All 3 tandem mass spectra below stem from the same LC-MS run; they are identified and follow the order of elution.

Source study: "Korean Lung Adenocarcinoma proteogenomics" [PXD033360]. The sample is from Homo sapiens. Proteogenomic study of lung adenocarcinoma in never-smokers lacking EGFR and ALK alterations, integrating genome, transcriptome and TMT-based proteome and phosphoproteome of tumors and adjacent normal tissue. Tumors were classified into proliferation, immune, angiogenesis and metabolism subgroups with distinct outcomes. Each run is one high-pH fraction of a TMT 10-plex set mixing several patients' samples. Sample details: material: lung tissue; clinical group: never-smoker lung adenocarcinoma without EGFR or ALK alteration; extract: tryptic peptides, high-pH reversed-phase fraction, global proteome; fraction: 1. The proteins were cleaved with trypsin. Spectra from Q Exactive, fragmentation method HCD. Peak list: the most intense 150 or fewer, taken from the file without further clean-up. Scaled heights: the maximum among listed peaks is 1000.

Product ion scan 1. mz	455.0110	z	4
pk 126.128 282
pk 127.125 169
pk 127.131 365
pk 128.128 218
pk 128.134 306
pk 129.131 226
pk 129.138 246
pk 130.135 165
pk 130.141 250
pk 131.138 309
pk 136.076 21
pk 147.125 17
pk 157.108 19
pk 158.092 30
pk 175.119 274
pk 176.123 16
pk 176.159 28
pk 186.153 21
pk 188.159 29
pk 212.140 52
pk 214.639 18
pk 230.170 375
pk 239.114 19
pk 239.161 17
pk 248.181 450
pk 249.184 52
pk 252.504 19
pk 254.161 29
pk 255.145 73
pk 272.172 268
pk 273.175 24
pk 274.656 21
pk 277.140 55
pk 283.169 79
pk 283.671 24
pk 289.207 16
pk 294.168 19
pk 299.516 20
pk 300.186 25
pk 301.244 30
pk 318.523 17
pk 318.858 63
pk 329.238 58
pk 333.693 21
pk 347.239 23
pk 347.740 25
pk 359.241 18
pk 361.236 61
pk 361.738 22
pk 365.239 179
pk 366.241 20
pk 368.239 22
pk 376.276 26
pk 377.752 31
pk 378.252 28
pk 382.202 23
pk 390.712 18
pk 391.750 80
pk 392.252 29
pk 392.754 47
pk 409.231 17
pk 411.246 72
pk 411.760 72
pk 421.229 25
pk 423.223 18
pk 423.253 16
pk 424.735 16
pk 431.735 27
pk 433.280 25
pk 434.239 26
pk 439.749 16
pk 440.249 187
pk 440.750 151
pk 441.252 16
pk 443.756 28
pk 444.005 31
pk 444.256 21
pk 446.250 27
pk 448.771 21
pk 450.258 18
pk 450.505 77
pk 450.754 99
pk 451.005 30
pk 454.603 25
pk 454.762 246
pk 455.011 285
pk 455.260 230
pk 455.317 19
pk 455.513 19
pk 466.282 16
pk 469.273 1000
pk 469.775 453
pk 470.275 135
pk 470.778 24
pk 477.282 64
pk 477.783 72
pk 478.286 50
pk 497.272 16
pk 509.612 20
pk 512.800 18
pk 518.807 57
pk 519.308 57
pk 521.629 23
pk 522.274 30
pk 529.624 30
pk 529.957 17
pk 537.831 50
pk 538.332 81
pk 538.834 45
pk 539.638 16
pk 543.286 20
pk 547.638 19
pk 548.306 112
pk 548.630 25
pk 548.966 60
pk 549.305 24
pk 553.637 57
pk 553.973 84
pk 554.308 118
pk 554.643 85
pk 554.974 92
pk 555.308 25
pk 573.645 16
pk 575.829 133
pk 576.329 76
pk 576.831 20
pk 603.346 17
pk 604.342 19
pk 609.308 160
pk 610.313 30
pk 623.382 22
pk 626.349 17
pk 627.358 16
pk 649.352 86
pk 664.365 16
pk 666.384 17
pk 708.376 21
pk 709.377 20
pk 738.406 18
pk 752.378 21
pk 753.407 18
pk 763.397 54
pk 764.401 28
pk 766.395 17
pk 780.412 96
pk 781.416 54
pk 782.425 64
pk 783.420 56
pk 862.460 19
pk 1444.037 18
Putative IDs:
- [+229.1629]-ARVYTDVNTHRPR isolated at M+3 (probable, 90%)
Explained peaks: reporter (126.128), reporter (127.125), reporter (127.131), reporter (128.128), reporter (128.134), reporter (129.131), reporter (129.138), reporter (130.135), reporter (130.141), reporter (131.138), imm(Y) (136.076), y1-18 (157.108), y1-17 (158.092), y1 (175.119), y1 M+1 (176.123), y3^2+ (214.639), intact tag (230.170), y2-18 (254.161), y2-17 (255.145), y2 (272.172), y2 M+1 (273.175), y4-17^2+ (274.656), y4^2+ (283.169), y4^2+ M+1 (283.671), y5^2+ (333.693), y6-17^2+ (382.202), y6^2+ (390.712), y3-17 (411.246), y7-17^2+ (431.735), y7^2+ (440.249), y7^2+ M+1 (440.750), y7^2+ M+2 (441.252), y4-17 (548.306), y4-17 M+1 (549.305), y5-17 (649.352), y5 (666.384), y6-17 (763.397), y6-17 M+1 (764.401), y7-17 (862.460)

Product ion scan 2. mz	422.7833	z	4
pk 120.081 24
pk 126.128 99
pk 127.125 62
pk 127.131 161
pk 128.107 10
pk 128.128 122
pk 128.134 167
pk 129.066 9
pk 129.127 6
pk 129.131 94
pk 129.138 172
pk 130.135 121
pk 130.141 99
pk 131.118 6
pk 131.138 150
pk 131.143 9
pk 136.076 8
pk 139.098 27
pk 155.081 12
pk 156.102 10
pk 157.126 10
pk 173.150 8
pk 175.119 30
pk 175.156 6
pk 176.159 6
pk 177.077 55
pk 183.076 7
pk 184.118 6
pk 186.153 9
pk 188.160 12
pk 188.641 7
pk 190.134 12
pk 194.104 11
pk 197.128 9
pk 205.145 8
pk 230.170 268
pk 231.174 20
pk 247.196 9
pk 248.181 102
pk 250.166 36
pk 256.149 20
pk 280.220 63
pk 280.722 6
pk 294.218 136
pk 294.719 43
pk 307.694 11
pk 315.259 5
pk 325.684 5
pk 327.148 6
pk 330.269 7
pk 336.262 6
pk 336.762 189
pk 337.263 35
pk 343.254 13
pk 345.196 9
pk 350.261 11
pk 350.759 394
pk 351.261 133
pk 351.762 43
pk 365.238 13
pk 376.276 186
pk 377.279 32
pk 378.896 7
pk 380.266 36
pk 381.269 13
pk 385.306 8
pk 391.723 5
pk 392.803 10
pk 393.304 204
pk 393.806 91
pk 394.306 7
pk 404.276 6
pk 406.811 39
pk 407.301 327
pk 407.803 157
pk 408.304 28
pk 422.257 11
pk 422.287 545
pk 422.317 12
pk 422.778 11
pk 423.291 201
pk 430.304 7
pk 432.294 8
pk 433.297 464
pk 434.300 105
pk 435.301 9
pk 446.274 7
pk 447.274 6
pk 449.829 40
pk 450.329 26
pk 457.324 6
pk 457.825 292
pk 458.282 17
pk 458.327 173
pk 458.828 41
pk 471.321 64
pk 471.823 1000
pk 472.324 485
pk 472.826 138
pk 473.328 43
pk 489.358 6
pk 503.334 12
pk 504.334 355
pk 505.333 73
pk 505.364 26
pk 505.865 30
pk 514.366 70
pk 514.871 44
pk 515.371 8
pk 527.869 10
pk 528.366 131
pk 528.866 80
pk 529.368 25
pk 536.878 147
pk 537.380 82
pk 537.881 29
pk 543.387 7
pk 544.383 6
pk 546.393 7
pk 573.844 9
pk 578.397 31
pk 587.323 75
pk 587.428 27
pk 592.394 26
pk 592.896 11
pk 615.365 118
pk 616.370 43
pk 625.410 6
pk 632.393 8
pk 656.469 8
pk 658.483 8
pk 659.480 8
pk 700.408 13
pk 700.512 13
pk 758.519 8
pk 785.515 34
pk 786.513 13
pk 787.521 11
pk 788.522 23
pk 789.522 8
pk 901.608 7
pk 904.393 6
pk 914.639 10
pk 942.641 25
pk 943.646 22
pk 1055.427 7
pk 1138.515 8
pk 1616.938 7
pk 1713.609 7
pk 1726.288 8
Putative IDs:
- [+229.1629]-K[+229.1629]LIELQAGK[+229.1629] isolated at M+1 (secure, 99%)
Explained peaks: reporter (126.128), reporter (127.125), reporter (127.131), reporter (128.128), reporter (128.134), int AG (129.066), reporter (129.127), reporter (129.131), reporter (129.138), reporter (130.135), reporter (130.141), reporter (131.138), reporter (131.143), y1^2+ (188.641), intact tag (230.170), intact tag M+1 (231.174), b1^2+ (294.218), b1^2+ M+1 (294.719), b2^2+ (350.759), b2^2+ M+1 (351.261), b2^2+ M+2 (351.762), y1 (376.276), y1 M+1 (377.279), b3^2+ (407.301), b3^2+ M+1 (407.803), b3^2+ M+2 (408.304), y2 (433.297), y2 M+1 (434.300), y2 M+2 (435.301), b4^2+ (471.823), b4^2+ M+1 (472.324), b4^2+ M+2 (472.826), b4^2+ M+3 (473.328), y3 (504.334), y3 M+1 (505.333), b5^2+ (528.366), b5^2+ M+1 (528.866), b5^2+ M+2 (529.368), b1 (587.428), b6^2+ (592.394), b6^2+ M+1 (592.896), y4-17 (615.365), y4-17 M+1 (616.370), y4 (632.393), b2 (700.512), a4 (914.639), b4 (942.641), b4 M+1 (943.646)

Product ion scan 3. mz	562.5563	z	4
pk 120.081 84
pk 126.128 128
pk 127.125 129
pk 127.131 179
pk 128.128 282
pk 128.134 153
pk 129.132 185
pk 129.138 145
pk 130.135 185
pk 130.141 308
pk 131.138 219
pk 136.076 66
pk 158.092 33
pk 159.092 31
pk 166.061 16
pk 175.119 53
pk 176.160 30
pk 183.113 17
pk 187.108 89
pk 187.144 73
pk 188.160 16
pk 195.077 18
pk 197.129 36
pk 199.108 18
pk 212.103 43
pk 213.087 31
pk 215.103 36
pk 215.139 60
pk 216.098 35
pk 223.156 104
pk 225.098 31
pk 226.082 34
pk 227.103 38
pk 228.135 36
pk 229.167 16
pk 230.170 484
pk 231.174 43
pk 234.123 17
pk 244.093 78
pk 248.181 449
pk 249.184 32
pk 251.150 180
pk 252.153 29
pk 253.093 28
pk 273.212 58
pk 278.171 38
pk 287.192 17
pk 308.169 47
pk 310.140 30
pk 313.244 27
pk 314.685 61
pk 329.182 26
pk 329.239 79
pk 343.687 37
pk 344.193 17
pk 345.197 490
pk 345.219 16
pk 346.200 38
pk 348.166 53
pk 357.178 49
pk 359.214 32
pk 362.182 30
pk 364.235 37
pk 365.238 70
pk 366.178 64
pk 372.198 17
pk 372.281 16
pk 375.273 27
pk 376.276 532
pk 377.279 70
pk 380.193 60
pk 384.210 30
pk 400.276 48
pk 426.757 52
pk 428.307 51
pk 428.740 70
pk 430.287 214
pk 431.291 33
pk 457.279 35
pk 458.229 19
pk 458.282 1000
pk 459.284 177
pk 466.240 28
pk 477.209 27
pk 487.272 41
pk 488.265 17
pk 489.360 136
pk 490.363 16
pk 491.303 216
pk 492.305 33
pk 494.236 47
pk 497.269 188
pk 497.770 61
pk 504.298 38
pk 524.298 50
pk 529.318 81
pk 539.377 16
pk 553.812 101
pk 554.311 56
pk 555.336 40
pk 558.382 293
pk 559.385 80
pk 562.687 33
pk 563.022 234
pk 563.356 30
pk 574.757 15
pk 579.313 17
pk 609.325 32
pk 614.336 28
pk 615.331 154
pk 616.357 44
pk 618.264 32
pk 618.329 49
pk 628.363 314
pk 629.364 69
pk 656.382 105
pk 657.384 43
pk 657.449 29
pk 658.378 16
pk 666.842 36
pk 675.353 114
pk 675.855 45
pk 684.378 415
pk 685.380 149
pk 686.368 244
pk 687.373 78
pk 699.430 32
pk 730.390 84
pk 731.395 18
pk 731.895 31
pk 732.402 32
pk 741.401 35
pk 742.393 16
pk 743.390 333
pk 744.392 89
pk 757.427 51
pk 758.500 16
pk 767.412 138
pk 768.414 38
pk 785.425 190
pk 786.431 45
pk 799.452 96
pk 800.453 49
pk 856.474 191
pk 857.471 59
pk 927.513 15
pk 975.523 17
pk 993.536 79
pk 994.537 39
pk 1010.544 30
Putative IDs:
- [+229.1629]-DLPETLNELHLDHN[+0.9840]K[+229.1629] (secure, 99%)
Explained peaks: reporter (126.128), reporter (127.125), reporter (127.131), reporter (128.128), reporter (128.134), reporter (129.132), reporter (129.138), reporter (130.135), reporter (130.141), reporter (131.138), int TL-28 (187.144), int TL-18 (197.129), int PE-28 (199.108), int TL (215.139), int NE-28 (216.098), int LH-28 (223.156), int DH-28 (225.098), int NE-18 (226.082), int PE (227.103), int LN (228.135), intact tag (230.170), intact tag M+1 (231.174), int NE (244.093), int LH (251.150), int LH M+1 (252.153), int DH (253.093), y3^2+ (314.685), int TLN (329.182), b1 (345.197), b1 M+1 (346.200), int LNE (357.178), int ELH-18 (362.182), int LHL (364.235), int HLD (366.178), y4^2+ (372.198), y1 (376.276), y1 M+1 (377.279), int ELH (380.193), y5^2+ (428.740), a2 (430.287), a2 M+1 (431.291), b2 (458.282), b2 M+1 (459.284), y10^3+ (488.265), y2 (491.303), y2 M+1 (492.305), int NELH (494.236), y6^2+ (497.269), y6^2+ M+1 (497.770), y7^2+ (553.812), y7^2+ M+1 (554.311), b3 (555.336), y8-18^2+ (609.325), y8^2+ (618.329), y3 (628.363), y3 M+1 (629.364), a4 (656.382), a4 M+1 (657.384), y9-17^2+ (666.842), y9^2+ (675.353), y9^2+ M+1 (675.855), b4 (684.378), b4 M+1 (685.380), y10^2+ (731.895), y10^2+ M+1 (732.402), y4 (743.390), y4 M+1 (744.392), a5 (757.427), b5-18 (767.412), b5-18 M+1 (768.414), b5 (785.425), b5 M+1 (786.431), y5 (856.474), y5 M+1 (857.471), y6-18 (975.523), y6 (993.536), y6 M+1 (994.537)